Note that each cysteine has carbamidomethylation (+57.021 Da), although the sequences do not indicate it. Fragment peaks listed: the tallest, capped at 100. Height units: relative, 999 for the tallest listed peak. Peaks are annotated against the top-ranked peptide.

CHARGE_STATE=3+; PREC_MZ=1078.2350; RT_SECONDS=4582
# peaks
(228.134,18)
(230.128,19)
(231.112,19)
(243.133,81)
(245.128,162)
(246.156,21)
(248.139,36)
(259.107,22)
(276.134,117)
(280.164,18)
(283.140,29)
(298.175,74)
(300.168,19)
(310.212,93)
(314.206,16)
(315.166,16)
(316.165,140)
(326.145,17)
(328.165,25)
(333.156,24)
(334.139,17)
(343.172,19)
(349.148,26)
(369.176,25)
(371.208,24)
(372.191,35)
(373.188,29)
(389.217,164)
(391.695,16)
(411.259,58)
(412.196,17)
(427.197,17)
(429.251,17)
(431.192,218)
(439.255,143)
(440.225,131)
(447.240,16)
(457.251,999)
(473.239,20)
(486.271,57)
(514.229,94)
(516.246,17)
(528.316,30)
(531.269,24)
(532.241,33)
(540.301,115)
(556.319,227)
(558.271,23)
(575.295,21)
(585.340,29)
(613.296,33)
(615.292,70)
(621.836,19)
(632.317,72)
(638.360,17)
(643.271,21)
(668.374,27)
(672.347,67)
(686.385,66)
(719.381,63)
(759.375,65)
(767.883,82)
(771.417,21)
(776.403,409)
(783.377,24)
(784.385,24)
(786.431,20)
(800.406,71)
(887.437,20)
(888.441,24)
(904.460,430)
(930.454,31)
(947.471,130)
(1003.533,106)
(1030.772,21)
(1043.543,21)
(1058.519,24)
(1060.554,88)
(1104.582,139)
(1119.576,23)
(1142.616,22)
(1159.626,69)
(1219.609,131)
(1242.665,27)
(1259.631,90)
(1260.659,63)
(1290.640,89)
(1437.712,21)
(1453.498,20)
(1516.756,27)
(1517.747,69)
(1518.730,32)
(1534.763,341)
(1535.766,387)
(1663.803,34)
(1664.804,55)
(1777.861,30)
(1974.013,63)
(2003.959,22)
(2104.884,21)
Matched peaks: 228.134 int(VQ), 243.133 int(LE), 245.128 int(PF), 246.156 y(2)+, 248.139 a(2)+, 259.107 b(2)-NH3+, 276.134 b(2)+, 280.164 int(VTP-H2O), 283.140 int(PNA), 298.175 int(VTP), 300.168 int(LW), 310.212 int(PVL), 314.206 int(LVT), 316.165 int(PAF), 334.139 int(FAD), 343.172 y(3)-NH3+, 349.148 int(QGY), 371.208 b(3)-H2O+, 372.191 b(3)-NH3+, 373.188 int(GPAF), 389.217 b(3)+, 411.259 int(LVTP), 412.196 int(WGPA), 429.251 int(PAFL), 431.192 int(PFAD), 439.255 int(PVLE), 440.225 y(4)-NH3+, 447.240 int(FLW), 457.251 y(4)+, 528.316 int(PAFLV), 532.241 int(PFADT), 556.319 y(5)+, 558.271 b(4)-NH3+, 575.295 b(4)+, 615.292 b(5)-NH3+, 632.317 b(5)+, 719.381 y(6)+, 759.375 y(7)-NH3+, 767.883 y(14)++, 776.403 y(7)+, 783.377 b(7)-NH3+, 784.385 b(7)-NH3+ isotope, 800.406 b(7)+, 887.437 y(8)-NH3+, 904.460 y(8)+, 930.454 b(8)-NH3+, 947.471 b(8)+, 1003.533 y(9)+, 1060.554 b(9)+, 1104.582 y(10)+, 1159.626 b(10)+, 1219.609 y(11)+, 1242.665 b(11)-H2O+, 1290.640 y(12)+, 1437.712 y(13)+, 1516.756 y(14)-H2O+, 1517.747 y(14)-NH3+, 1534.763 y(14)+, 1535.766 y(14)+ isotope, 1663.803 y(15)+, 1664.804 y(15)+ isotope
Assignment: QFLWGPAFLVTPVLEPFADTVQGYVPNAR
Confidence: confident
Close rivals: none in contention
Calculated mass: 3231.6757 Da
Intensity explained: 83%
Cleavages seen: 21 of 28
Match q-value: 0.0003
Neutral mass: 3231.683 Da

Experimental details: The proteins were cleaved with trypsin. Acquired on Q Exactive with HCD.